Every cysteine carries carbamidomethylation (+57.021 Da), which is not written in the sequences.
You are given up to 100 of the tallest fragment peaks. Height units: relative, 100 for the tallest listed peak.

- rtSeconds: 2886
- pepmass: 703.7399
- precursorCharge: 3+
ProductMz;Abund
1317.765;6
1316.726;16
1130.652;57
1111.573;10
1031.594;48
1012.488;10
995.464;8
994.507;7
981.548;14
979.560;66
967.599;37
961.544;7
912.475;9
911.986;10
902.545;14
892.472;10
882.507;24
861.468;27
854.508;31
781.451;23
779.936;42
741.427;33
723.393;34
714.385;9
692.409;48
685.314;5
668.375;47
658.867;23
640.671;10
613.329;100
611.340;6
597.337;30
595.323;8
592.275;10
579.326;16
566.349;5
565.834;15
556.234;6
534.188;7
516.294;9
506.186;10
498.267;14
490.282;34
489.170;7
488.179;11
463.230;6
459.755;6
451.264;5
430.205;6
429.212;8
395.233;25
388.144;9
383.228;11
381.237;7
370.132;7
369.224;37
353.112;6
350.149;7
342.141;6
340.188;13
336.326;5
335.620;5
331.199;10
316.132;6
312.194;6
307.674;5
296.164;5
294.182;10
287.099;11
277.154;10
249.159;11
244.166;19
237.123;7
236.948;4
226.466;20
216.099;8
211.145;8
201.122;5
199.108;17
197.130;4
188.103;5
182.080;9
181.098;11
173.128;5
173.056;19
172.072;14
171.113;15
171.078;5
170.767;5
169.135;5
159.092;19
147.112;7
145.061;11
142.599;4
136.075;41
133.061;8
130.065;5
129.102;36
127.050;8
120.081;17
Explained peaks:
  369.224 y3
  498.267 y4
  597.337 y5
  668.375 y6
  781.451 y7
  882.507 y8
  979.560 y9
  490.282 y9++
  451.264 b4
  579.326 b6
  692.409 b7
  395.233 b8++
  902.545 b9
  1031.594 b10
  516.294 b10++
  1130.652 b11
  565.834 b11++
  961.544 y9-H2O
  595.323 y11-H2O++
  294.182 int. PTI-H2O
  312.194 int. PTI
  340.188 int. PIE
  383.228 int. PTIA
  611.340 int. PTIAVE
Peptide matches:
* LVTHGALPIEVPTIAVEPPR (99%)
Modifications: none
Precursor mass error: -0.7 ppm
Explained intensity: 37%
Measured neutral mass: 2108.198 Da
Order taken from the database: L1-H4, G5-A6, P18-R20

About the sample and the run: Sample conditions: organism: Mycobacterium smegmatis; material: cell lysate immunoprecipitate; treatment: anti-FLAG pull-down; time: 12 h growth. Enzyme used for proteolysis: trypsin. The instrument was orbitrap, and the fragmentation method was HCD.